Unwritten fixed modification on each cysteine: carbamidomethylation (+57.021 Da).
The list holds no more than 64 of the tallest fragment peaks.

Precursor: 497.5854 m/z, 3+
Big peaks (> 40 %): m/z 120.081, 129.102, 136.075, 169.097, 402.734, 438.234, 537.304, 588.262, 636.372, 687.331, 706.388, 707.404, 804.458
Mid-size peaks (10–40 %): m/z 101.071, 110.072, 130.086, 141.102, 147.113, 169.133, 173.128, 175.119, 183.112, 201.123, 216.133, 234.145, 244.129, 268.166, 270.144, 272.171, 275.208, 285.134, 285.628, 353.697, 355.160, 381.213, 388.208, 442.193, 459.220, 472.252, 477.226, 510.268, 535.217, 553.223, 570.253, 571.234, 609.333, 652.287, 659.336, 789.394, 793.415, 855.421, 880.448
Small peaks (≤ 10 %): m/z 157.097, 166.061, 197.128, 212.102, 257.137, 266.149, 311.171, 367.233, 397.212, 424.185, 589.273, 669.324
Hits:
  FHYGFNSSYLKK 0.90
Modified residues: none | Calculated monoisotopic mass: 1489.7354 Da | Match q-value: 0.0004 | Protein: Epoxide hydrolase 1 (Ephx1, Q9D379) | Residues: 81-92 | Taxon: Mus musculus | Precursor neutral mass: 1489.734 Da | Residues whose order the peaks leave open: F1-H2, Y3-F5, N6-L10
Annotation:
147.113 → y1
275.208 → y2
285.134 → b2
652.287 → b5
129.102 → y1-H2O
130.086 → y1-NH3
707.404 → y6-H2O
257.137 → a2
110.072 → Imm-H
120.081 → Imm-F
136.075 → Imm-Y
Probable second peptide in the scan: KDESQVPAVVGFSK (3+), giving y2 234.145, b2 244.129, y3 381.213, y4 438.234, y5 537.304, b5 588.262, y6 636.372, b6 687.331, y8 804.458, b8 855.421

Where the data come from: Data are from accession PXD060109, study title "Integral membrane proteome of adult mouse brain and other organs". In terms of species, the sample is from Mus musculus. The sample: genotype: wild type; material: lung; extract: integral membrane fraction (carbonate-extracted); time: adult. Enzyme: trypsin.